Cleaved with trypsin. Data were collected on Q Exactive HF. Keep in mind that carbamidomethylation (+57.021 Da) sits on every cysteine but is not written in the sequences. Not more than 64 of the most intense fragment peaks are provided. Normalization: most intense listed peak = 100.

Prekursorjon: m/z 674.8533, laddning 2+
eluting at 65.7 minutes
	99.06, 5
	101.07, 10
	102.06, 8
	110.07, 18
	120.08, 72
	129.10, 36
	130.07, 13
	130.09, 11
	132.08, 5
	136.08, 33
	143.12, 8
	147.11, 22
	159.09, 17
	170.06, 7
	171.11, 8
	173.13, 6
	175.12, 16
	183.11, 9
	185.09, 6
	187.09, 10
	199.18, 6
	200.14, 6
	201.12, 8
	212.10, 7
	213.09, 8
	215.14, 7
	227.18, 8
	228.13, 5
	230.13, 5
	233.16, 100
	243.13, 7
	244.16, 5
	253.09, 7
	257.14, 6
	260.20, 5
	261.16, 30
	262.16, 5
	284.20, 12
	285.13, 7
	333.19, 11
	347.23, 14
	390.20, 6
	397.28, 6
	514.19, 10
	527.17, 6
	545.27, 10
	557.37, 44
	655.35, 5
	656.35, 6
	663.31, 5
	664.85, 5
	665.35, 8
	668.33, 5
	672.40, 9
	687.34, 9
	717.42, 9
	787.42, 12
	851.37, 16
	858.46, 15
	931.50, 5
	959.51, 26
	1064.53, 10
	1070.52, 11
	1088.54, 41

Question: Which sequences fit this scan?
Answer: FIETADDPLSLK
Est. probability: 99%

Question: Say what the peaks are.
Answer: 147.11 is y(1); 260.20 is y(2); 347.23 is y(3); 557.37 is y(5); 672.40 is y(6); 787.42 is y(7); 858.46 is y(8); 959.51 is y(9); 1088.54 is y(10); 261.16 is b(2); 390.20 is b(3); 129.10 is y(1)-18; 130.09 is y(1)-17; 1070.52 is y(10)-18; 233.16 is a(2); 173.13 is int(LS-28); 183.11 is int(LS-18); 185.09 is int(DP-28); 201.12 is int(LS); 213.09 is int(DP); 215.14 is int(IE-28); 243.13 is int(IE); 102.06 is immonium E; 120.08 is immonium F

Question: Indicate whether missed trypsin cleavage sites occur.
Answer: None were missed.

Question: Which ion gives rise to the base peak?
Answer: m/z: 233.16 | Ion: a(2) | Description: the first 2 residues (FI), charge 1+, minus CO

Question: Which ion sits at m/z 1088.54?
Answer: m/z 1088.54, ion y(10), the last 10 residues (ETADDPLSLK), charge 1+.